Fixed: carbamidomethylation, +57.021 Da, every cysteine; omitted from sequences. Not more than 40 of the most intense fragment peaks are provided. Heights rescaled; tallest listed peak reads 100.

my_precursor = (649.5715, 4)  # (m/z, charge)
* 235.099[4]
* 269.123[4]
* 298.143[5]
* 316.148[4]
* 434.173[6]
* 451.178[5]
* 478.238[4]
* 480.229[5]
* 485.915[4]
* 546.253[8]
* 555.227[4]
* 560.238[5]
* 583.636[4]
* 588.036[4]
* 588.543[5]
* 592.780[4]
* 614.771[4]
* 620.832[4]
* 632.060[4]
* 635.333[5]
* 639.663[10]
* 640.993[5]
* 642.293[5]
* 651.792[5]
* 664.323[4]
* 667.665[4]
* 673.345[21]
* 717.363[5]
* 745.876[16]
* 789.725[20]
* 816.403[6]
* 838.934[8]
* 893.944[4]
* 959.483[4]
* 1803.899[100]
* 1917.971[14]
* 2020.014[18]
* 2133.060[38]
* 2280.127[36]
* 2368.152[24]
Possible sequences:
* DLSFDTIGAANGHGALPHYRPTER, probable
Modifications: none
Chemical formula: C113H171N35O36
Calculated mass: 2594.2626 Da
Precursor error: -2.2 ppm
Share of listed intensity explained: 61%
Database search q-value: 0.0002
From protein: Xaa-pro aminopeptidase (CCNA_01593, A0A0H3C8H0)
Protein positions: 368-391
Taxon: Caulobacter vibrioides
Neutral mass: 2594.257 Da
What each peak is:
  717.363 y12^2
  745.876 y13^2
  1803.899 y17
  639.663 y18^3
  673.345 y19^3
  2133.060 y20
  2280.127 y21
  789.725 y22^3
  316.148 b3
  893.944 y17-17^2
  298.143 b3-18
  560.238 b5-18
  451.178 internal SFDT

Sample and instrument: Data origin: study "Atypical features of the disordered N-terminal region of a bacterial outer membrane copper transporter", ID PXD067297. This sample is of Caulobacter vibrioides NA1000 origin. Sample conditions: strain: NA1000; medium: PYE. For digestion, trypsin was used. Tandem mass spectra were obtained on timsTOF Pro.